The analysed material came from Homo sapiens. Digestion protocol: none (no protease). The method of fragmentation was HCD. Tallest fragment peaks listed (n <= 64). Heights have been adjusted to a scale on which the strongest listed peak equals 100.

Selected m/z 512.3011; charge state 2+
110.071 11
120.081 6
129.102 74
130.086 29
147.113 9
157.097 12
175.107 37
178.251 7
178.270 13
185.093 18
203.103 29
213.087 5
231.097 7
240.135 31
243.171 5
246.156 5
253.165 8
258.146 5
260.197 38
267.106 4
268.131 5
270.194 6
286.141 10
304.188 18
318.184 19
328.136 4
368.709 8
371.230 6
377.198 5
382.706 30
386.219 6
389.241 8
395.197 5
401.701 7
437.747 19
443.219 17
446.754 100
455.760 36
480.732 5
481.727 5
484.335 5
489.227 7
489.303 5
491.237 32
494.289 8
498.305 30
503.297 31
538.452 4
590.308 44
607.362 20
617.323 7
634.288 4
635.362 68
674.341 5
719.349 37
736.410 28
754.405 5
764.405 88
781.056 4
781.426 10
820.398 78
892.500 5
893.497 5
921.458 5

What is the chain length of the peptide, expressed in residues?
Length: 8 residues.

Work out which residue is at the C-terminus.
L/I (leucine or isoleucine).

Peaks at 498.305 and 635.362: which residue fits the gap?
The interval measures 137.057 and matches histidine (H), residue mass 137.059.

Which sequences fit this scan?
1. LRVEHEKL | 98%

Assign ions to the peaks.
446.75 b7^2 | 764.41 b6 | 635.36 b5 | 260.20 y2 | 455.76 y7^2 | 503.30 prec-18^2 | 240.14 EK-18 internal | 498.31 b4 | 382.71 b6^2 | 736.41 a6 | 318.18 b5^2 | 437.75 b7-18^2 | 110.07 H immonium | 389.24 y3 | 253.17 b2-17 | 270.19 b2 | 371.23 y3-18 | 243.17 y2-17 | 754.41 y6 | 893.50 b7 M+1 | 892.50 b7 | 258.15 EK internal
Looks chimeric with: TTTEVNMAR (2+), giving 203.10 b2 | 246.16 y2 | 377.20 y3 | 491.24 y4 | 590.31 y5 | 719.35 y6 | 820.40 y7